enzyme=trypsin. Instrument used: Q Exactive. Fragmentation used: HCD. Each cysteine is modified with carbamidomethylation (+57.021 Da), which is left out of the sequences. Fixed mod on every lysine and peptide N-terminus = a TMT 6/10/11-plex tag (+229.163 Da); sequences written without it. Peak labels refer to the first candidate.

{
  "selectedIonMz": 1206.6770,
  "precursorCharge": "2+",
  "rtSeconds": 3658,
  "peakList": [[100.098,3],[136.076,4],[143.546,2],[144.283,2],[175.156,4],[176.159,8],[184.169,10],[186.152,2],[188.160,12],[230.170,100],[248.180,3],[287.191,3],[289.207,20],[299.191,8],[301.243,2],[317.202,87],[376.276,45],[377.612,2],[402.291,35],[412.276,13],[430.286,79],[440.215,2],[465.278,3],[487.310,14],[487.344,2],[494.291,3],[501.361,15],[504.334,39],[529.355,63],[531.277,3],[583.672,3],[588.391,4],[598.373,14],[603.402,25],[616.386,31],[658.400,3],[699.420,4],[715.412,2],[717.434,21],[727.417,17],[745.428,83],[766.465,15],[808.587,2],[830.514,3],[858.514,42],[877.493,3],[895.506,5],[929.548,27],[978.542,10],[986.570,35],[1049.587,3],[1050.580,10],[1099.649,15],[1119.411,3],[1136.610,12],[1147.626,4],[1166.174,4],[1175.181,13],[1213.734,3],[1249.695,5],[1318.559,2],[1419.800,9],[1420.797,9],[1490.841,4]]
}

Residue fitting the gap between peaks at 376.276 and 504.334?
The distance between the peaks is 128.058, which fits the residue mass of glutamine (Q), 128.059.

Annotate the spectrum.
136.08 → immonium Y
230.17 → cleaved tag
289.21 → a1+
317.20 → b1+
376.28 → y1+
402.29 → a2+
412.28 → b2-H2O+
430.29 → b2+
487.31 → y2-NH3+
501.36 → a3+
504.33 → y2+
529.36 → b3+
588.39 → a4+
598.37 → b4-H2O+
603.40 → y3+
616.39 → b4+
717.43 → a5+
727.42 → b5-H2O+
745.43 → b5+
766.47 → y4+
830.51 → a6+
858.51 → b6+
877.49 → y5-H2O+
895.51 → y5+
929.55 → b7+
978.54 → y6-CH4SO+
986.57 → b8+
1049.59 → y7-CH4SO+
1099.65 → b9+
1136.61 → y8-CH4SO+
1249.70 → y9-CH4SO+
1419.80 → y11-CH4SO+
1420.80 → y11-CH4SO+ isotope
1490.84 → y12-CH4SO+

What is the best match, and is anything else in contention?
1. SIVSELAGLLSAM(+15.99)EYVQK (99%)

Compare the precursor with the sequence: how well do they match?
+0.3 ppm, based on a calculated m/z of 1206.6766.

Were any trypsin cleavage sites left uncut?
No missed sites.

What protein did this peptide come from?
Signal transducer and activator of transcription 3 (Stat3, P42227), residues 216 to 233.

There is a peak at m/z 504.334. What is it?
It is y2+ at m/z 504.334: the last 2 residues (QK), charge 1+.